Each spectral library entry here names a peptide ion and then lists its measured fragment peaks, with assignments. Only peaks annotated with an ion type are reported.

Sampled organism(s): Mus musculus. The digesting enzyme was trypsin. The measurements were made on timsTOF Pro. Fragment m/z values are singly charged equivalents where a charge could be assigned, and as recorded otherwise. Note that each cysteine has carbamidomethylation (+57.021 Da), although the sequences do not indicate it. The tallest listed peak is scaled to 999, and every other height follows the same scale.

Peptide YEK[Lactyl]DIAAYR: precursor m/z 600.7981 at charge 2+
[293.113, 128] [b2]; [480.256, 369] [y4]; [493.225, 137] [b3];
[608.256, 166] [b4]; [708.366, 806] [y6]; [721.338, 130] [b5];
[908.482, 999] [y7]; [1037.523, 319] [y8]
Probability correct: 90%